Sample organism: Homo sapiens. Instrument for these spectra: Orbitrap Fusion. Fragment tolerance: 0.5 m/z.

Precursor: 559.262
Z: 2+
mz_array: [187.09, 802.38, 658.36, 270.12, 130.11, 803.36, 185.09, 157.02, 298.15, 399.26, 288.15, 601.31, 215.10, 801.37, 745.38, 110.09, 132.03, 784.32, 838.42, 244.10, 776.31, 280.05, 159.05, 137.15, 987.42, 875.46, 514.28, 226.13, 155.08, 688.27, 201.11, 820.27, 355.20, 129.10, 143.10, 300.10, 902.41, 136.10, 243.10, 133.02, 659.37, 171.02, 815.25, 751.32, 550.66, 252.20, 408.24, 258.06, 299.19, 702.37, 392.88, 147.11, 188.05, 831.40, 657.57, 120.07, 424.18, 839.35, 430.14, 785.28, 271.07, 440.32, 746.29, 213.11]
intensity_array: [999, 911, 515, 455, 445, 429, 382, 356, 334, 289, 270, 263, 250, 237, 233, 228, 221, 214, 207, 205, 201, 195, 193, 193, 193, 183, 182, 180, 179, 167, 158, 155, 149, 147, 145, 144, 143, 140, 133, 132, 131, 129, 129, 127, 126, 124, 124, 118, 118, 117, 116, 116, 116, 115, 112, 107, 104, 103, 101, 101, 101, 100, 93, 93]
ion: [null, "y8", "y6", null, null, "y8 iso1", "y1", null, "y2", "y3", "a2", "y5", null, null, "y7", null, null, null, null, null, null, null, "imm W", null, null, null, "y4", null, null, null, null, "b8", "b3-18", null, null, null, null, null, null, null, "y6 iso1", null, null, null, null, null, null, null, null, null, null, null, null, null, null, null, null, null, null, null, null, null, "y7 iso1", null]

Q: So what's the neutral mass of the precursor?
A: 1116.509 Da = 2 × (m/z − 1.00728).

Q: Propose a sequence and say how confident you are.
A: EWGSGSDTLR(+10)
P(correct): 99%
Also possible: -

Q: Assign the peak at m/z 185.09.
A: Assignment for m/z 185.09: y1, i.e. the last residue (R), charge 1+.

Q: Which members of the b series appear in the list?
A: b8.

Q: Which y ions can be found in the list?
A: y1, y2, y3, y4, y5, y6, y7 and y8.